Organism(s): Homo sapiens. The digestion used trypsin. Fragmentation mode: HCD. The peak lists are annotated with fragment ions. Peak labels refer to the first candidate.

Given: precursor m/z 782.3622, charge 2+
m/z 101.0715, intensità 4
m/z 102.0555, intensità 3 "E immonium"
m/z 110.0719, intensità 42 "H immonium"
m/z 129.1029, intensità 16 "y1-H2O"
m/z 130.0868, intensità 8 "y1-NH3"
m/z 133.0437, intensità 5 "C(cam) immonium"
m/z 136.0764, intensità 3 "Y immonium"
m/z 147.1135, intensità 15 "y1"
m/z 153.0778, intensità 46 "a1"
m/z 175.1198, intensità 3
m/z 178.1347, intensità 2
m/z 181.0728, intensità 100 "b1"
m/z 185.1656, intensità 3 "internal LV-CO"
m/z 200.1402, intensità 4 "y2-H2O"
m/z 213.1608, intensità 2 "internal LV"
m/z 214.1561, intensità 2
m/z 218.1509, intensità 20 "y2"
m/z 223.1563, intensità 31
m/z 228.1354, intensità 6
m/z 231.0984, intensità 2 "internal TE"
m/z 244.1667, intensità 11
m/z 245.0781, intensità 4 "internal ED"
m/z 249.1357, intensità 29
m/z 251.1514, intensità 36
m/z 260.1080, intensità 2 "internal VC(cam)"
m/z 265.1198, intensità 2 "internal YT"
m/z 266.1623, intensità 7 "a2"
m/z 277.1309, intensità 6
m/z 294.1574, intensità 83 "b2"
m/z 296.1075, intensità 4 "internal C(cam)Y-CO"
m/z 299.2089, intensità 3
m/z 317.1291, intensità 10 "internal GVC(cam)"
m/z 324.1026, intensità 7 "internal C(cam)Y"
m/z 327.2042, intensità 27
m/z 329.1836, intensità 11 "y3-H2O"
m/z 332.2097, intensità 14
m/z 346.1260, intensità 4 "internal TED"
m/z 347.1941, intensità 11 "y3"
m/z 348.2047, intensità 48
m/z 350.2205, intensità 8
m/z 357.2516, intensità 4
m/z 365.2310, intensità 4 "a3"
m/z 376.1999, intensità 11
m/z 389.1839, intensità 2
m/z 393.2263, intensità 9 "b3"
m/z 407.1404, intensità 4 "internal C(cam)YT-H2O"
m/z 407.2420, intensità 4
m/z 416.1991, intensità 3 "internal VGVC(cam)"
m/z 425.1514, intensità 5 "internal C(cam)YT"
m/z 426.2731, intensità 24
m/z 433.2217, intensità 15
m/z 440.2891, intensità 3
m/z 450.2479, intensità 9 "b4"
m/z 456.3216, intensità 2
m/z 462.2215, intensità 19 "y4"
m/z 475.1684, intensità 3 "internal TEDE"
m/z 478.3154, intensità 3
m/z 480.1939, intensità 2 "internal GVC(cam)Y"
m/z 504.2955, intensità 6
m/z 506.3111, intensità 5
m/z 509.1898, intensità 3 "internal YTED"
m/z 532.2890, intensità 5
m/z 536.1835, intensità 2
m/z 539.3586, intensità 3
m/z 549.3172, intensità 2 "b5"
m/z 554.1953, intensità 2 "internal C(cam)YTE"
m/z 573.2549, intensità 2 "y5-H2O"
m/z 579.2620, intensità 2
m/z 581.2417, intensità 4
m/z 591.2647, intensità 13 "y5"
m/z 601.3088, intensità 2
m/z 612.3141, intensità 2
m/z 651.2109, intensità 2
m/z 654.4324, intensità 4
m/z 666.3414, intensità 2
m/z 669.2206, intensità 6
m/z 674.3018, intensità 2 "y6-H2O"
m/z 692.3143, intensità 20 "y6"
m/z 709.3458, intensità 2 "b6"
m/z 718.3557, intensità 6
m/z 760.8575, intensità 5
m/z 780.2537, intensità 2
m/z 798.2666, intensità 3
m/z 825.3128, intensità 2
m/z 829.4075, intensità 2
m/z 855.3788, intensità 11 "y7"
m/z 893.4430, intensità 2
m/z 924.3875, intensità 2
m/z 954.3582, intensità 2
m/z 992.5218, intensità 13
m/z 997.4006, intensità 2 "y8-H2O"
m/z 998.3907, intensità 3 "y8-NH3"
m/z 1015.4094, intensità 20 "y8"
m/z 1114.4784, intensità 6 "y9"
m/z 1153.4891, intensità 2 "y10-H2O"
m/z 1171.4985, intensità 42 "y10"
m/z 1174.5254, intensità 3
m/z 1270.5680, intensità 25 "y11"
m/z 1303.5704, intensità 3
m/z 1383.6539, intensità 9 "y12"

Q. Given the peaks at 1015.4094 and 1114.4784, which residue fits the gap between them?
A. The residue matching the gap of 99.0690 is valine (V), residue mass 99.0684.

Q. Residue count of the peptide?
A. Its length is 13 residues.

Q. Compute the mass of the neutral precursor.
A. 1562.710 Da, calculated as (m/z − 1.00728) × 2.

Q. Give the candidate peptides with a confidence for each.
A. (carb)-HLVGVC(cam)YTEDEAK
Match confidence: 99%

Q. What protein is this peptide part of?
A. Cytochrome c1, heme protein, mitochondrial (CYC1, P08574), residues 134 to 146.